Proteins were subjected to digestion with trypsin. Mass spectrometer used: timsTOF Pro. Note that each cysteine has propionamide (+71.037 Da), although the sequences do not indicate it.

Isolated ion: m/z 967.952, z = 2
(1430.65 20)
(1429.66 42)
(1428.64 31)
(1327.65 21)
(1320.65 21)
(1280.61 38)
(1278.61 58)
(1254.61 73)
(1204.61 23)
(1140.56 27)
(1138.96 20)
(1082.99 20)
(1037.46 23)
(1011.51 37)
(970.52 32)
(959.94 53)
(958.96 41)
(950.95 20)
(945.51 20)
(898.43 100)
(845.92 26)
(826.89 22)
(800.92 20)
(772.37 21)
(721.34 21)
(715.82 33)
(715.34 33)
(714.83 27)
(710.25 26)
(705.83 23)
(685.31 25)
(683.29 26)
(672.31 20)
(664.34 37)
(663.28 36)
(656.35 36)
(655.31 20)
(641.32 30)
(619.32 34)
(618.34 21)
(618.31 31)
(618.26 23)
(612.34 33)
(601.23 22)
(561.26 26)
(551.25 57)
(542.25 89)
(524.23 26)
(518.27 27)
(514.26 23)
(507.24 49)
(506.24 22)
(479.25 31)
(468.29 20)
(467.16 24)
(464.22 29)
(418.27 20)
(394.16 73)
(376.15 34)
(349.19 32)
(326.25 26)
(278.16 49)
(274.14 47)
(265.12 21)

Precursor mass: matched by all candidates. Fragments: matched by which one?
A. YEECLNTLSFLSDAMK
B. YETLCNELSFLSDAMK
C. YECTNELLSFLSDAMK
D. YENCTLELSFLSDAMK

Answer: B
Series b and y, matched ions: 8 for A, 14 for B, 9 for C and 9 for D.

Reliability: confident, 99%
Fragment annotation: 278.16 y2 | 349.19 y3 | 464.22 y4 | 551.25 y5 | 664.34 y6 | 898.43 y8 | 1011.51 y9 | 1140.56 y10 | 1254.61 y11 | 1428.64 y12 | 714.83 y12(2+) | 394.16 b3 | 507.24 b4 | 1037.46 b8 | 705.83 y12-H2O(2+) | 376.15 b3-H2O | 663.28 b5-H2O | 265.12 a2 | 479.25 a4 | 958.96 p-H2O(2+)